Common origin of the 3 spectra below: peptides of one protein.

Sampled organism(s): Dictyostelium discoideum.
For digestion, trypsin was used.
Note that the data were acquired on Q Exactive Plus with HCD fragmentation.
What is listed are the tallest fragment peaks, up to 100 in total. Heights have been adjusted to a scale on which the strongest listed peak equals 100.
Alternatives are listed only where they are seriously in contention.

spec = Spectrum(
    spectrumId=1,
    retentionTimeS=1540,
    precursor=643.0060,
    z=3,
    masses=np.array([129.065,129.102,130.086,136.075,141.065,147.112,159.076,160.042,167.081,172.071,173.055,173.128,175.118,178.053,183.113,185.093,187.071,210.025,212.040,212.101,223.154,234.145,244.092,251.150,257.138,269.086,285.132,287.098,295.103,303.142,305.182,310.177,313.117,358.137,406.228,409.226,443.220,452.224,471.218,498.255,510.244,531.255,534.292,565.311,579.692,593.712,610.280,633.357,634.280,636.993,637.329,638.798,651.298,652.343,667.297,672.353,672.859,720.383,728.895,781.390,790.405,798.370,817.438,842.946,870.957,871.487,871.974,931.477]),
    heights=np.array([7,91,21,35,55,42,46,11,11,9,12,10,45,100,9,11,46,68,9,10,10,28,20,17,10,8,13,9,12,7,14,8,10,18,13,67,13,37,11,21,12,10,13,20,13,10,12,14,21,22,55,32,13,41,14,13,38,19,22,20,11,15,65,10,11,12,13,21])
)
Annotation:
129.102 y_1-H2O
130.086 y_1-NH3
147.112 y_1
159.076 a_2
187.071 b_2
234.145 y_2
244.092 b_3
287.098 internal DGN
305.182 y_3
358.137 b_4
406.228 y_4
409.226 y_8++
471.218 b_5
534.292 y_5
633.357 y_6
636.993 prec-H2O+++
637.329 prec-NH3+++
672.353 y_12++
720.383 y_7
728.895 y_13++
817.438 y_8
870.957 y_16++
931.477 y_9
ID: ADGNIIHFKNPSVQTASK
ID confidence: 0.99
Alternative assignments: none close

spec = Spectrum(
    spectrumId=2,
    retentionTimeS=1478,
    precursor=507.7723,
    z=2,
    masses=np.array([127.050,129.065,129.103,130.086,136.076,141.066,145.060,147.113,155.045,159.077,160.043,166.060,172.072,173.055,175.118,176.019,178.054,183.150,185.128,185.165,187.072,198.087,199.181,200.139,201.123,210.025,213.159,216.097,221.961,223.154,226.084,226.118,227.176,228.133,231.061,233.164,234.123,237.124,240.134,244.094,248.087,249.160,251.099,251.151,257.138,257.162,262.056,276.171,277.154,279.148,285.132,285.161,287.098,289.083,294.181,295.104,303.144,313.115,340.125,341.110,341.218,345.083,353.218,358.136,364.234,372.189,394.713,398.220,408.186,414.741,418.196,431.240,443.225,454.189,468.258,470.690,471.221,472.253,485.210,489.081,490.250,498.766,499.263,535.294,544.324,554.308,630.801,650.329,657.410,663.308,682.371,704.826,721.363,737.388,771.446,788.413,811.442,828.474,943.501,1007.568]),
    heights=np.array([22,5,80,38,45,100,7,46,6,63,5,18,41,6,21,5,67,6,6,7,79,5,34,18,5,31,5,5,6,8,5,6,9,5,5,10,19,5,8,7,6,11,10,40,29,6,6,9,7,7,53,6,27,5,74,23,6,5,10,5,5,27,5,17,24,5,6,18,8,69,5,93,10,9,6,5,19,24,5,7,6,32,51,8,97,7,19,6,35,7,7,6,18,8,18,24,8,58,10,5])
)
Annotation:
129.103 y_1-H2O
130.086 y_1-NH3
145.060 internal DG-CO
147.113 y_1
159.077 a_2
172.072 internal GN
173.055 internal DG
187.072 b_2
199.181 internal II-CO
200.139 internal NI-CO
216.097 a_3
223.154 internal IH-CO
226.084 b_3-H2O
227.176 internal II
228.133 internal NI
244.094 b_3
251.151 internal IH
276.171 y_2-H2O
277.154 y_2-NH3
287.098 internal DGN
294.181 y_2
340.125 b_4-H2O
341.110 b_4-NH3
341.218 internal NII
358.136 b_4
364.234 internal IIH
398.220 internal IHF
414.741 y_7++
431.240 y_3
443.225 a_5
454.189 b_5-NH3
471.221 b_5
472.253 y_8++
498.766 prec-H2O++
499.263 prec-NH3++
544.324 y_4
657.410 y_5
721.363 b_7
771.446 y_6
811.442 y_7-NH3
828.474 y_7
943.501 y_8
ID: ADGNIIHFK
ID confidence: 0.99
Alternative assignments: none close

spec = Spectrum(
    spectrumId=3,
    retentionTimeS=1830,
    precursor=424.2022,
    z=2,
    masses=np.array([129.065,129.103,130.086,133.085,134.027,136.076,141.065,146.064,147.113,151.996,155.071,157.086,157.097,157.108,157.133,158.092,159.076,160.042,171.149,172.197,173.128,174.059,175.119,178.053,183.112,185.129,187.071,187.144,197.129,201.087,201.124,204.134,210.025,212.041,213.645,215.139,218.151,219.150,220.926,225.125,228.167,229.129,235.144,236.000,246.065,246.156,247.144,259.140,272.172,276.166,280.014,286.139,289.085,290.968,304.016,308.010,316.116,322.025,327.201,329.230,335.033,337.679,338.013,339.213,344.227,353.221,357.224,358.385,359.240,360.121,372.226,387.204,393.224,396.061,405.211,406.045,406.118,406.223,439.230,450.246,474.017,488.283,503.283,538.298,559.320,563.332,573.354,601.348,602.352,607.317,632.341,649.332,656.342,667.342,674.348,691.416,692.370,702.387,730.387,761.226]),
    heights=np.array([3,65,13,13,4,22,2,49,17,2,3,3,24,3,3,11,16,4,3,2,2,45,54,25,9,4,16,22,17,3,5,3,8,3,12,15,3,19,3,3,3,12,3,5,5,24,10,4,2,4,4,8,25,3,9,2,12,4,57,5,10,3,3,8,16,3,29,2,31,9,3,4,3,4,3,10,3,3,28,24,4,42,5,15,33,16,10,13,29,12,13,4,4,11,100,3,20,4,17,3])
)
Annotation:
146.064 a_1
157.108 y_1-H2O
158.092 y_1-NH3
174.059 b_1
175.119 y_1
229.129 y_2-NH3
246.156 y_2
289.085 b_2
316.116 internal DAE
337.679 y_6++
359.240 y_3
360.121 b_3
488.283 y_4
559.320 y_5
656.342 y_6-H2O
674.348 y_6
ID: [+42.0106]-MDAEIAR
ID confidence: 0.99
Alternative assignments: none close

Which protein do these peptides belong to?
Nascent polypeptide-associated complex subunit beta (nacB, Q54TR8).

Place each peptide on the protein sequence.
MDAEIAR (1-7), ADGNIIHFK (66-74), ADGNIIHFKNPSVQTASK (66-83).

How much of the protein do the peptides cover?
18% (25 of 142 residues).